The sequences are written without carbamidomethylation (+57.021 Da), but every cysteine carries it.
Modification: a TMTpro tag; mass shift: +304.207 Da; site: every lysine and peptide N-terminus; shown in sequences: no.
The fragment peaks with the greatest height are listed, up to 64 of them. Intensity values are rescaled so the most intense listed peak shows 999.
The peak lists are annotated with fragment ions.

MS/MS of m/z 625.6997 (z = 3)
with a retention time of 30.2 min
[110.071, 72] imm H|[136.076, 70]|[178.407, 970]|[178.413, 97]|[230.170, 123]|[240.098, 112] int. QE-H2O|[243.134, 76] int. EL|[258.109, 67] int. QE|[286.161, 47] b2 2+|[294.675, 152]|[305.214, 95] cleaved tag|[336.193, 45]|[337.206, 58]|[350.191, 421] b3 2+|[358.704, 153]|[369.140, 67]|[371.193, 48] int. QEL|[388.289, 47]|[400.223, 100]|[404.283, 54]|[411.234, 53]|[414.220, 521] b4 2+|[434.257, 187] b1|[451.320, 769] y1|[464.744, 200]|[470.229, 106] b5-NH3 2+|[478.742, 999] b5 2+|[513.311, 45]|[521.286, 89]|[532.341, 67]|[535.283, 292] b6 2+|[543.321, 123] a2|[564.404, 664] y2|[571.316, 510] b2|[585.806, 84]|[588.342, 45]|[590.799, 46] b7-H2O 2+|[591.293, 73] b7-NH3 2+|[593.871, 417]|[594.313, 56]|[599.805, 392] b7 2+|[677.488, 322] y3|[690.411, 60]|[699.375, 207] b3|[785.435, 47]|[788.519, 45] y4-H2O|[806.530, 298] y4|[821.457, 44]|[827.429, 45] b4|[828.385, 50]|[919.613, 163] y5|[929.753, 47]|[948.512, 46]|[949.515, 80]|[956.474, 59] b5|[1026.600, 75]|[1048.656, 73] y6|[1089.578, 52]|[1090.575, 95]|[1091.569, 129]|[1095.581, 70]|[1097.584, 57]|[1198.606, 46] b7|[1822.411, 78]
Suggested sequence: EHQQELEILK, probability 0.99
Modifications: only the fixed ones
Molecular formula: C71[13C]14H141N17[15N]4O25
Calculated monoisotopic mass: 1874.0759 Da
Error: +0.8 ppm
Matched intensity: 64%
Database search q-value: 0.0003
Protein: Golgin subfamily A member 4 (GOLGA4, Q13439)
Location: 1959-1968
Species: Homo sapiens
Observed mass: 1874.077 Da
Stretches of unproven order: none

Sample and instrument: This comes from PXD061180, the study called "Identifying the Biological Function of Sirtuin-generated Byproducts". The analysed material came from Homo sapiens. The sample: strain: HCT116; material: cell lysate; extract: soluble fraction after 48-58 °C heat gradient; multiplexed treatments: water control, O-acetyl-ADP-ribose, ADP-ribose, nicotinamide, NAD, AMP (1 mM each). The enzyme used for digestion was trypsin. Tandem mass spectra were obtained on Orbitrap Fusion Lumos by means of HCD fragmentation.